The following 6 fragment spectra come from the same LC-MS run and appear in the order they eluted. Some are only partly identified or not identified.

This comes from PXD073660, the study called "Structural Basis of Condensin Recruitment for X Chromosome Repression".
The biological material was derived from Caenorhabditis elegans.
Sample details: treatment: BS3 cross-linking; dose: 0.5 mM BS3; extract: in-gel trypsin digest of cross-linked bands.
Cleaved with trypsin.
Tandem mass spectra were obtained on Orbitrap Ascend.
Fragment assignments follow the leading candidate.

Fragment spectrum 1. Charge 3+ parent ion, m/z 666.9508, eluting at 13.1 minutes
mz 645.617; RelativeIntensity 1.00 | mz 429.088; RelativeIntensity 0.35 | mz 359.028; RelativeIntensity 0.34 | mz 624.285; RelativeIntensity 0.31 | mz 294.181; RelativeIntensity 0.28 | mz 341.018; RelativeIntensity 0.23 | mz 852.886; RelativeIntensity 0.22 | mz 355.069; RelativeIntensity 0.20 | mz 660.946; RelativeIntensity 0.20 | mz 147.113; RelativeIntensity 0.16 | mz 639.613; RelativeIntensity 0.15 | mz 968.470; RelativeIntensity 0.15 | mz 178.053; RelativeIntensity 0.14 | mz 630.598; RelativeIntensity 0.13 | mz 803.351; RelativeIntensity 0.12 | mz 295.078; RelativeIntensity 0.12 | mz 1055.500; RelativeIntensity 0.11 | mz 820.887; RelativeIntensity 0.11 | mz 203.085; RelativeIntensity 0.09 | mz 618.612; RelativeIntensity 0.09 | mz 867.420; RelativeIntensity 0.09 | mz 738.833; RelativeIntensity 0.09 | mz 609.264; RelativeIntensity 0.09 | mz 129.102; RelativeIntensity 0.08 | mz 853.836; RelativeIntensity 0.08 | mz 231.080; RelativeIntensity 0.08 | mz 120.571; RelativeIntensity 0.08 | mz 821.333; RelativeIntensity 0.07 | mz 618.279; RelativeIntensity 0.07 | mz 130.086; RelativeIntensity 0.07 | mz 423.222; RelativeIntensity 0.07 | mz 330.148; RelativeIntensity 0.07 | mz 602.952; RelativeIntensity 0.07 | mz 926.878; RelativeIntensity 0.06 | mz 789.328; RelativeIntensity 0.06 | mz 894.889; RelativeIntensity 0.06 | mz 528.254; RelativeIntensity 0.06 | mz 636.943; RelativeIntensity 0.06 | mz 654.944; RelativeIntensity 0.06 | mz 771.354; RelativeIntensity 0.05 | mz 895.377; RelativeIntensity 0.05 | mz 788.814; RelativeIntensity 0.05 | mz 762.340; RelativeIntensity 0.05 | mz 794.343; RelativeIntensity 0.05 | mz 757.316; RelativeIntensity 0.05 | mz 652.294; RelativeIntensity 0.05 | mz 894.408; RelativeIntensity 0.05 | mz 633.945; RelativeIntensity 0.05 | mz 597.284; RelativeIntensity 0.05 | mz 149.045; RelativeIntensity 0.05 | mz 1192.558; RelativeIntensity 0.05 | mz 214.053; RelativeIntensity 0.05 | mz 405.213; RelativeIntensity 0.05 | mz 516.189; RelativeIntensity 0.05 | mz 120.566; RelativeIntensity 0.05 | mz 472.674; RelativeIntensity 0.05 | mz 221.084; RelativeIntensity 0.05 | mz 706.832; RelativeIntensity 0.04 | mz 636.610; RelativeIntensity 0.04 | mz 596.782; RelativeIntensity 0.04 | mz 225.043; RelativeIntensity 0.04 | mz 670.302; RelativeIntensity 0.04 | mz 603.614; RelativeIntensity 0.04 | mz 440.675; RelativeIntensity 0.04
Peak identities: 129.102 -> y1-H2O+, 130.086 -> y1-NH3+, 147.113 -> y1+, 294.181 -> y2+, 295.078 -> b2+, 405.213 -> y3-H2O+, 423.222 -> y3+, 472.674 -> b7++, 516.189 -> b8++, 528.254 -> y9++, 596.782 -> y10++, 597.284 -> y10++ iso1, 645.617 -> precursor-CH4SO+++, 652.294 -> y5+, 660.946 -> precursor-H2O+++, 670.302 -> y11++, 706.832 -> y12-CH4SO++, 738.833 -> y12++, 771.354 -> y13-CH4SO++, 788.814 -> b13++, 794.343 -> y13-H2O++, 803.351 -> y13++, 820.887 -> y14-CH4SO++, 852.886 -> y14++, 867.420 -> y7+, 968.470 -> y8+, 1055.500 -> y9+, 1192.558 -> y10+
Suggested sequence: MM[Dioxidation]VEHM[Oxidation]HSTSKNDEFK
Posterior probability: 0.50
Runners-up: M[Dioxidation]MVEHM[Oxidation]HSTSKNDEFK (0.35)
Localization is not certain.

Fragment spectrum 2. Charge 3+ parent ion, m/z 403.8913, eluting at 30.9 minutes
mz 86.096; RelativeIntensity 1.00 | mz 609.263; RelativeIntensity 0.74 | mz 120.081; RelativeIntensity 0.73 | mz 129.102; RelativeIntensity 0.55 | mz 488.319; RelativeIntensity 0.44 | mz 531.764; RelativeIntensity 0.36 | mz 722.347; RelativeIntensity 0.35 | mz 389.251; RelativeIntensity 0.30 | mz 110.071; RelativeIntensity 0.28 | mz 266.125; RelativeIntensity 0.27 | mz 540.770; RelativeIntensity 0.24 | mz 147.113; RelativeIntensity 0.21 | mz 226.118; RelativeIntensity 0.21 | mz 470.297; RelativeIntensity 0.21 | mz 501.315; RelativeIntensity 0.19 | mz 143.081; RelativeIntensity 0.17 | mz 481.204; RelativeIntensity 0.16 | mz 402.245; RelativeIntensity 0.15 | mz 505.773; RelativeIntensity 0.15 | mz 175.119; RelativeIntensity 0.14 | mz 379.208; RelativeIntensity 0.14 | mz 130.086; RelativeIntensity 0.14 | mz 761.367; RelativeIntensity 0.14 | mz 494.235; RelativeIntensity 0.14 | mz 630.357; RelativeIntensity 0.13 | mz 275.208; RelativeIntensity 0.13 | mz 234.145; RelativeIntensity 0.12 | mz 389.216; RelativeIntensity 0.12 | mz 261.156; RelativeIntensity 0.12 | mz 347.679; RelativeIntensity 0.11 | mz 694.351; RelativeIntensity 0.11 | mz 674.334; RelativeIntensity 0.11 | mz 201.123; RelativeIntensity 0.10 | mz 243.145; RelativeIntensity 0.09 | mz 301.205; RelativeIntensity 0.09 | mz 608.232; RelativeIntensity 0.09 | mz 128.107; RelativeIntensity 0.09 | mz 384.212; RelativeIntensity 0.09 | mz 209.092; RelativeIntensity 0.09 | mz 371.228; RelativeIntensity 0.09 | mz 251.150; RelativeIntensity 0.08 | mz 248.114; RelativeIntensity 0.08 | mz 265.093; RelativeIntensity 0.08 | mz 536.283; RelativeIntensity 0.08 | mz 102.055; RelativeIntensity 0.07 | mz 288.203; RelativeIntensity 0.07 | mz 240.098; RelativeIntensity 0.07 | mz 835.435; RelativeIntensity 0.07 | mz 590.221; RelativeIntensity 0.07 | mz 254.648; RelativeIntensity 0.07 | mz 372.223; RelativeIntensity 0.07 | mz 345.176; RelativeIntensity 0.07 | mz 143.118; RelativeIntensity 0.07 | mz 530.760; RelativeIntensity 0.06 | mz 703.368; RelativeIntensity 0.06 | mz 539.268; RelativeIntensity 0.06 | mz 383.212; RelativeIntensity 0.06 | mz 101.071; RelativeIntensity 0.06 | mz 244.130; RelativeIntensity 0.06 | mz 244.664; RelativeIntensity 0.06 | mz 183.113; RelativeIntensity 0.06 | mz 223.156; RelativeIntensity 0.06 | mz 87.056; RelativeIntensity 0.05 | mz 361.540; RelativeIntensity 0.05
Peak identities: 86.096 -> Imm-L/I, 87.056 -> Imm-N, 101.071 -> a2+, 110.071 -> Imm-H, 129.102 -> y1-H2O+, 130.086 -> y1-NH3+, 147.113 -> y1+, 223.156 -> internal HI-CO, 243.145 -> internal NK, 244.664 -> y4++, 248.114 -> b3-H2O+, 251.150 -> internal HI, 266.125 -> b3+, 275.208 -> y2+, 301.205 -> y5++, 372.223 -> y3-NH3+, 379.208 -> b4+, 389.251 -> y3+, 481.204 -> internal HIDD, 488.319 -> y4+, 494.235 -> b5+, 609.263 -> b6+, 694.351 -> a7+, 722.347 -> b7+
Suggested sequence: GAHIDDIVNKK
Posterior probability: 0.99

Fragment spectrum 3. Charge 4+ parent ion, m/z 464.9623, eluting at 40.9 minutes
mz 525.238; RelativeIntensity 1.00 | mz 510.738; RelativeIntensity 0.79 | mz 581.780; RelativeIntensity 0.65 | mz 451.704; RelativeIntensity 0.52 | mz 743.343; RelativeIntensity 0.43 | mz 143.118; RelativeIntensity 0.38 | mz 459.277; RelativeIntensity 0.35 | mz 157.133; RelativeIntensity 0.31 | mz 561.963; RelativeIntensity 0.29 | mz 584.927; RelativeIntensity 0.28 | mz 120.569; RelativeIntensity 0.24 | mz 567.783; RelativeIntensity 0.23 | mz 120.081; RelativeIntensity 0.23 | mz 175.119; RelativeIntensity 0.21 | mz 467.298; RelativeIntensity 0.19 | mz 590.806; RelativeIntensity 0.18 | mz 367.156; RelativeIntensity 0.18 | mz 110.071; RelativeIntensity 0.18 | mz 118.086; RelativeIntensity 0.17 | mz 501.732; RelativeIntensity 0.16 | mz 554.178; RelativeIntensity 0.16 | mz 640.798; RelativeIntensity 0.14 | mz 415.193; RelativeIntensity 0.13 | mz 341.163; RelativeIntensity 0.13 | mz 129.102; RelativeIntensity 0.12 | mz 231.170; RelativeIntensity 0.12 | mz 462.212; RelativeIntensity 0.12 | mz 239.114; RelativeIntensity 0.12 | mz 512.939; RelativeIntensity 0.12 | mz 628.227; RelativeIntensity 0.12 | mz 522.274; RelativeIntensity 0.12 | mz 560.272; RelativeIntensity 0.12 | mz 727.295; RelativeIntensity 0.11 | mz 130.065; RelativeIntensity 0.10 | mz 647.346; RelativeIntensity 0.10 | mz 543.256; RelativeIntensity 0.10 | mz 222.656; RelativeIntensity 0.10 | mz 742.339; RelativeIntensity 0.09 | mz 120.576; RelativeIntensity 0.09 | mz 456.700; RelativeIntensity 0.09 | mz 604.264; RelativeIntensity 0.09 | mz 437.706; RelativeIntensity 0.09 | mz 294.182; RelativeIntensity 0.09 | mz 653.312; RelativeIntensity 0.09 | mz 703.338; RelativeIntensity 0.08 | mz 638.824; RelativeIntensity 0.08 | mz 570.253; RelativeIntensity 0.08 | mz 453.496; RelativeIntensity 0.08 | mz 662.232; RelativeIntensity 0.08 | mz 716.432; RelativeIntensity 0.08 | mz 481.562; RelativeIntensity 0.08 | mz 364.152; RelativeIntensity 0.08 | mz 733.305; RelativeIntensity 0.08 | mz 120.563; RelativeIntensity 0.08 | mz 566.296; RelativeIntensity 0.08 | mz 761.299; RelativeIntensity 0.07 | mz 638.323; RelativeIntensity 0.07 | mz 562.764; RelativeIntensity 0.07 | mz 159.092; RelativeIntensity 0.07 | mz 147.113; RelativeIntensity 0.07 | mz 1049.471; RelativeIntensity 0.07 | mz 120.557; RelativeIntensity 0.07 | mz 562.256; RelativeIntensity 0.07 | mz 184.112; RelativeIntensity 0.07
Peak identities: 110.071 -> Imm-H, 159.092 -> Imm-W, 175.119 -> y1+, 294.182 -> internal VPP, 364.152 -> y6++, 415.193 -> y3-NH3+, 462.212 -> y8++, 481.562 -> y12+++, 501.732 -> y9-H2O++, 510.738 -> y9++, 543.256 -> y14+++, 554.178 -> y4-NH3+, 560.272 -> y10++, 628.227 -> y5+, 653.312 -> y11++, 727.295 -> y6+
Suggested sequence: NDNAHWVPPVVGDQER with an aluminium ion in place of three protons (+23.958 Da) (unlocalised)
Posterior probability: 0.90

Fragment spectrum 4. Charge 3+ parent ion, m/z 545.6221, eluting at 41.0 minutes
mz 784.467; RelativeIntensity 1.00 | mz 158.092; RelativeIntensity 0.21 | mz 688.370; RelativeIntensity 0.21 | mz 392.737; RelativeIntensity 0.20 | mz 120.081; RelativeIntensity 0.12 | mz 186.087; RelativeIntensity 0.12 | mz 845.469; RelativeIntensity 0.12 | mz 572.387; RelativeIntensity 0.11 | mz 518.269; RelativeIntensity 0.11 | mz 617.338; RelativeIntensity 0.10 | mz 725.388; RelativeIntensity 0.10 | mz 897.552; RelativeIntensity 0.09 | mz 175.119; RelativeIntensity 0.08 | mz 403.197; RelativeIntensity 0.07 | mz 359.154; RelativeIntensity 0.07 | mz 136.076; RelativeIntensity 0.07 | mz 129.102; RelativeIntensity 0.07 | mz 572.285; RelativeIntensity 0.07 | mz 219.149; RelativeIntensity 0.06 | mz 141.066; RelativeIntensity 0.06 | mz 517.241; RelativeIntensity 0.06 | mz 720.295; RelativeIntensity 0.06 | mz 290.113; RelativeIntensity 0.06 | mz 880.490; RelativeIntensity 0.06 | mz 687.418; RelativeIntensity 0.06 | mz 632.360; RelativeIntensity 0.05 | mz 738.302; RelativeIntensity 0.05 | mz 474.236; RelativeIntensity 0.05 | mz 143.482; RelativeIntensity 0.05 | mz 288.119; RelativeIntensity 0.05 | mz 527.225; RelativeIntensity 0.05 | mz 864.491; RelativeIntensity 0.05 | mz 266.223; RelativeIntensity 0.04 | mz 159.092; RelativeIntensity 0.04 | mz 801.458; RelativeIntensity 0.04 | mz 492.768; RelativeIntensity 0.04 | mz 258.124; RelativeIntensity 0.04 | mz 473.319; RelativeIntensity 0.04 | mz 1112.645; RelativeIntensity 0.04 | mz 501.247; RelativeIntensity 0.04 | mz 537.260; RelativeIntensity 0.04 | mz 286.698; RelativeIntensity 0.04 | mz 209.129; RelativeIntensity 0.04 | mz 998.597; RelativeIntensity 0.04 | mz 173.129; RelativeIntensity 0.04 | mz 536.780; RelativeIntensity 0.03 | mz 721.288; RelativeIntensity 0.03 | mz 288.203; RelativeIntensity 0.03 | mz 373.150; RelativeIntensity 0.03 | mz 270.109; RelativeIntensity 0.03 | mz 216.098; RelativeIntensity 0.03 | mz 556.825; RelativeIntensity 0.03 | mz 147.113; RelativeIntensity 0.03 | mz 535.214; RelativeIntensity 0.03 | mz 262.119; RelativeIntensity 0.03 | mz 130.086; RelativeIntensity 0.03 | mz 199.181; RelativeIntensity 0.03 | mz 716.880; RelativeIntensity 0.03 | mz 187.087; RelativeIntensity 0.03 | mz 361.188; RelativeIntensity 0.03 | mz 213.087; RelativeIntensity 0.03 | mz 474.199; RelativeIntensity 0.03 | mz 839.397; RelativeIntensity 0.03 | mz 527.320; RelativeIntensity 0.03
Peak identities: 136.076 -> Imm-Y, 158.092 -> a2+, 175.119 -> y1+, 186.087 -> b2+, 213.087 -> internal PD, 216.098 -> internal NT, 286.698 -> y4++, 288.203 -> y2+, 392.737 -> y6++, 473.319 -> y3+, 556.825 -> y9++, 572.387 -> y4+, 687.418 -> y5+, 716.880 -> y12-NH3++, 720.295 -> b7-H2O+, 725.388 -> y12++, 738.302 -> b7+, 784.467 -> y6+, 897.552 -> y7+, 998.597 -> y8+, 1112.645 -> y9+
Suggested sequence: NASSYNTLPDVK[Carbamidomethyl]LR
Posterior probability: 0.90

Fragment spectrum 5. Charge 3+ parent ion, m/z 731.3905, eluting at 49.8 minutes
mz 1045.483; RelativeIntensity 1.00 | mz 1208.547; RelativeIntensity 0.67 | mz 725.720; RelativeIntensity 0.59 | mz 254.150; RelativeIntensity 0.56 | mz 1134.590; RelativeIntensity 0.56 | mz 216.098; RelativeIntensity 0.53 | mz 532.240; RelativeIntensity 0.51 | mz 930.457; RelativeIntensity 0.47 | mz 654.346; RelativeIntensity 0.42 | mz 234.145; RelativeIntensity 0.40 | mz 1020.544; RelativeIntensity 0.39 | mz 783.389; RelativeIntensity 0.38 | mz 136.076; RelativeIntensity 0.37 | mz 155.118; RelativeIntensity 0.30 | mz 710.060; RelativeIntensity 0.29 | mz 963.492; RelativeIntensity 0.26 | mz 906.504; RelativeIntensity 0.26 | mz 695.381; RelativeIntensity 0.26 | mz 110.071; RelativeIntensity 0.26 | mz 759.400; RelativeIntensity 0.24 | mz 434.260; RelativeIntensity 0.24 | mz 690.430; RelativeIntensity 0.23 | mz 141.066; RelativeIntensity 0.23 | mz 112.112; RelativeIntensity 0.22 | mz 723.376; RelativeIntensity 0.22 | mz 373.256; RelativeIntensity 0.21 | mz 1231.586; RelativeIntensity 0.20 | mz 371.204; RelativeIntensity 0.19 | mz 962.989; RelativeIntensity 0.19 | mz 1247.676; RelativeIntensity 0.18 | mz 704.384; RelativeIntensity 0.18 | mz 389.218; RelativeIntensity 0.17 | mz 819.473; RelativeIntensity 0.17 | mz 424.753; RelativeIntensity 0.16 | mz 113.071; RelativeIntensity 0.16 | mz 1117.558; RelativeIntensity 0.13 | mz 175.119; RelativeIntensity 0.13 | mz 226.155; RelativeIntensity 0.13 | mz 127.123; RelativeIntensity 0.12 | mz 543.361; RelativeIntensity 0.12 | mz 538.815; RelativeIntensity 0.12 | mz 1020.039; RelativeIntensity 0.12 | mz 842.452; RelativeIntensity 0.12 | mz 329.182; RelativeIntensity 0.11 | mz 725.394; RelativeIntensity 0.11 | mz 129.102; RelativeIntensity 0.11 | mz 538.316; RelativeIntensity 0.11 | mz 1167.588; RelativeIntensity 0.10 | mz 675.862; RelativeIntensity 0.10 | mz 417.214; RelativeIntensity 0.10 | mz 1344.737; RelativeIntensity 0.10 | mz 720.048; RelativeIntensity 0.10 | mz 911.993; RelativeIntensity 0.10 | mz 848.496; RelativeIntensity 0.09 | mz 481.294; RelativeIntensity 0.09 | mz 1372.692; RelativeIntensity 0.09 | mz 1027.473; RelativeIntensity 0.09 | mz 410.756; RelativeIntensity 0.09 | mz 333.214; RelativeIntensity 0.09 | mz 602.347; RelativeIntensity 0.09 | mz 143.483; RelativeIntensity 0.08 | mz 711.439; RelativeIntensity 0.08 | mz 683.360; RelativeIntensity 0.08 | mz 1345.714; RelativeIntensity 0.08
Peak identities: 110.071 -> Imm-H, 127.123 -> a1+, 129.102 -> y1-H2O+, 155.118 -> b1+, 234.145 -> y2+, 371.204 -> y3+, 424.753 -> b8++, 481.294 -> b9++, 538.316 -> b10++, 538.815 -> b10++ iso1, 602.347 -> b11++, 675.862 -> b12++, 695.381 -> y6+, 710.060 -> precursor-CH4SO+++, 711.439 -> b7+, 725.394 -> precursor-H2O+++, 725.720 -> precursor-NH3+++, 842.452 -> y7+, 848.496 -> b8+, 962.989 -> y17++, 963.492 -> y17++ iso1, 1167.588 -> y10-CH4SO+, 1231.586 -> y10+
Suggested sequence: [Delta:H(2)C(2)]-KLALTASHINQM[Oxidation]FPNIHSK
Posterior probability: 0.85

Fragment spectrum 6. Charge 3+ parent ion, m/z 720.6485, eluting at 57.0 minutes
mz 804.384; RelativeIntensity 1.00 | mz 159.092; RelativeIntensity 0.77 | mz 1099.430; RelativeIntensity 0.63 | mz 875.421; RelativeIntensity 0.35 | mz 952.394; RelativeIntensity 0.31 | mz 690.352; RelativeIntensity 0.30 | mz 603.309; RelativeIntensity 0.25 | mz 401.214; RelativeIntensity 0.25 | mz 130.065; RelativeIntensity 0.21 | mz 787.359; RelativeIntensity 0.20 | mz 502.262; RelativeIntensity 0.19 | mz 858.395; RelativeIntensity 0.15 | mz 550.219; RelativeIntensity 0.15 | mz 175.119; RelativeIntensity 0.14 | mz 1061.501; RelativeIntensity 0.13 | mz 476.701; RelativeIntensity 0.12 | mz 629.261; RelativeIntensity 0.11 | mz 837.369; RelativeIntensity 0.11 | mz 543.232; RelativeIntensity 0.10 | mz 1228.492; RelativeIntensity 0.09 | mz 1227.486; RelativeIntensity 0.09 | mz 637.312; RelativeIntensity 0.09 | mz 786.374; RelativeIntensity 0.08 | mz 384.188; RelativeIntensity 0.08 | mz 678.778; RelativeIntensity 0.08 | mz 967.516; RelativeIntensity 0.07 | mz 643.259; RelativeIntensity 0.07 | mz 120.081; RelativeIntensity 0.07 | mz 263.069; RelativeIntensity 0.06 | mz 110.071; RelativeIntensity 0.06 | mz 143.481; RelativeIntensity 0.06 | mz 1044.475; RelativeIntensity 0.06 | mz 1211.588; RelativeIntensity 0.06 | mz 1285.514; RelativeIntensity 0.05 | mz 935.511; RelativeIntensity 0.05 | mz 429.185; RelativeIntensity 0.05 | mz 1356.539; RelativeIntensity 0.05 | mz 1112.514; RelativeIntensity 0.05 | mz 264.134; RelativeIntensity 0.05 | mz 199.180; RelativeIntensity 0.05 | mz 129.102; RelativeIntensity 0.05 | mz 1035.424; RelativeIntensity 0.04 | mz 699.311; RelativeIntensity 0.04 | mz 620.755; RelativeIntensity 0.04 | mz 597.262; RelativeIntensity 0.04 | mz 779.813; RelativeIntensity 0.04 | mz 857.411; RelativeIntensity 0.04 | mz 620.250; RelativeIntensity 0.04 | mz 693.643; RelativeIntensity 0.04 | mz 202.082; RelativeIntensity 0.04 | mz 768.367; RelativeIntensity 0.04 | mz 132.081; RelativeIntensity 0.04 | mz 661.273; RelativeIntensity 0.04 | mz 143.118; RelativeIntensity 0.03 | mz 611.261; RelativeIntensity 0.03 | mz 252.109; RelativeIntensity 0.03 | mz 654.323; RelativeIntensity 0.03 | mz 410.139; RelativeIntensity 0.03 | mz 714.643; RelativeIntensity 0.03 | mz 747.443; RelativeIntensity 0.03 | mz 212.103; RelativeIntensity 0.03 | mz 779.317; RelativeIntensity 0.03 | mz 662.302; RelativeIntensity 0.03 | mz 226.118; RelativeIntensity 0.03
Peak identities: 110.071 -> Imm-H, 120.081 -> Imm-F, 159.092 -> Imm-W, 175.119 -> y1+, 202.082 -> internal NS, 263.069 -> internal DM[Oxidation], 384.188 -> y3-NH3+, 401.214 -> y3+, 410.139 -> internal FDM[Oxidation], 429.185 -> b3+, 476.701 -> b7++, 502.262 -> y4+, 543.232 -> b4+, 550.219 -> b8++, 603.309 -> y5+, 643.259 -> b9++, 678.778 -> b10++, 699.311 -> precursor-CH4SO+++, 714.643 -> precursor-H2O+++, 779.317 -> b12++, 779.813 -> b12++ iso1, 786.374 -> y7-H2O+, 787.359 -> y7-NH3+, 804.384 -> y7+, 837.369 -> b6+, 857.411 -> y8-H2O+, 858.395 -> y8-NH3+, 875.421 -> y8+, 952.394 -> b7+, 1044.475 -> y9-NH3+, 1061.501 -> y9+, 1099.430 -> b8+, 1285.514 -> b9+, 1356.539 -> b10+
Suggested sequence: SFH[Carbamidomethyl]NFFDM[Oxidation]WANSTTPER
Posterior probability: 0.65